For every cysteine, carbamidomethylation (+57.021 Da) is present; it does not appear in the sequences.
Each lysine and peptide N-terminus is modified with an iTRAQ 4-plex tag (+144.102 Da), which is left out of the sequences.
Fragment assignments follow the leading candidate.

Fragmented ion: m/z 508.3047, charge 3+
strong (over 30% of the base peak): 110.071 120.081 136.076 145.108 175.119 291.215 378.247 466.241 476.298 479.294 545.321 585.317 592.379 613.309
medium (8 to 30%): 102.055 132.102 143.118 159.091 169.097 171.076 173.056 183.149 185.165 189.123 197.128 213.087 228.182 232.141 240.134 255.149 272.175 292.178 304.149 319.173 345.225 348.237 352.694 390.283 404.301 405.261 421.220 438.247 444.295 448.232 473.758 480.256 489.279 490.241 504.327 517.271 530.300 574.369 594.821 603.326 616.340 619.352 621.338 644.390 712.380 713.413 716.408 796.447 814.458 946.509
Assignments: 120.081: imm F | 145.108: intact tag | 240.134: int. AS(-h2o)V | 291.215: y1 | 292.178: b1 | 378.247: y2 | 405.261: b2 | 476.298: b3 | 479.294: y3 | 545.321: b4 | 574.369: y4-H2O | 592.379: y4 | 644.390: b5 | 713.413: b6-H2O | 814.458: b7-H2O
Ranking:
1. FLAS(-h2o)VSTVLTSK, 45%
2. FIAS(-h2o)VSTVLTSK, 45%
Leucine and isoleucine cannot be told apart here.
Measured neutral mass: 1521.892 Da

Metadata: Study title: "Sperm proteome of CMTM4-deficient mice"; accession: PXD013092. The sample was prepared from Mus musculus. Conditions of this sample: material: sperm; itraq mix: Cmtm4 knockout and wild type. The protease used was trypsin. The instrument in this experiment was Q Exactive.